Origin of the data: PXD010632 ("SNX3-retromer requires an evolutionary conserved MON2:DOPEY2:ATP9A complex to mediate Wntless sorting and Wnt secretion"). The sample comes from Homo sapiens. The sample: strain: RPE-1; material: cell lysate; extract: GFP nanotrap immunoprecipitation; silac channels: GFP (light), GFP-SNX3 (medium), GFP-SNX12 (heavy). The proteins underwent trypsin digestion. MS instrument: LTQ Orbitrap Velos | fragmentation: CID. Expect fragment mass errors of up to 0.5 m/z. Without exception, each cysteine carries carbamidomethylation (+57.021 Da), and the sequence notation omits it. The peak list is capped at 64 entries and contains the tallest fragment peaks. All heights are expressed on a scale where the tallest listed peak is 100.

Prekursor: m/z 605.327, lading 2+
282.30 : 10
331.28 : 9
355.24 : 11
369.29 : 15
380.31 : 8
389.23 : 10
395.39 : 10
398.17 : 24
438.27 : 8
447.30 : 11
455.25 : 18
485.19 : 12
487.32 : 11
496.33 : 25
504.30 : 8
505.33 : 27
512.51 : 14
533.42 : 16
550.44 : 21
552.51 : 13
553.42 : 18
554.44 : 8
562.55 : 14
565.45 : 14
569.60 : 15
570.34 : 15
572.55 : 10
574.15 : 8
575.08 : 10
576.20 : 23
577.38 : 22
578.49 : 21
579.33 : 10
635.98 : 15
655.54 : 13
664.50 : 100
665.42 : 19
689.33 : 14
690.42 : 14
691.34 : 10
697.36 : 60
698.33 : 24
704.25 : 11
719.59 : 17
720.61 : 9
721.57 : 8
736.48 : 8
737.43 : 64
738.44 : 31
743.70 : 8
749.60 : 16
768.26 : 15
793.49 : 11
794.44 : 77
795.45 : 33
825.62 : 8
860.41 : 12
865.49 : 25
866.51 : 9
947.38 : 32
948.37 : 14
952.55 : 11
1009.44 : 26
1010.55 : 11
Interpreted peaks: 282.30: y2 +PR(+10) | 395.39: y3 +L | 496.33: y4 +T | 553.42: y5 +G | 737.43: y7 +PS | 369.29: y7 2+ | 794.44: y8 +G | 865.49: y9 +A | 952.55: y10 +S | 1009.44: y11 +G | 505.33: y11 2+ | 570.34: b7 | 398.17: b5-H2O | 455.25: b6-H2O | 554.44: y5 M+1 | 738.44: y7 M+1 | 795.45: y8 M+1 | 866.51: y9 M+1 | 1010.55: y11 M+1
Top candidate: SLGSAGPSGTLPR(+10)
P(correct): 0.99
Mods: a heavy SILAC label on R13
Molecular formula: C44[13C]6H86N12[15N]4O18
Calculated monoisotopic mass: 1208.6389 Da
Intensity explained: 38%
Bond coverage: 10 of 12
Protein's organism: Homo sapiens
Precursor neutral mass: 1208.639 Da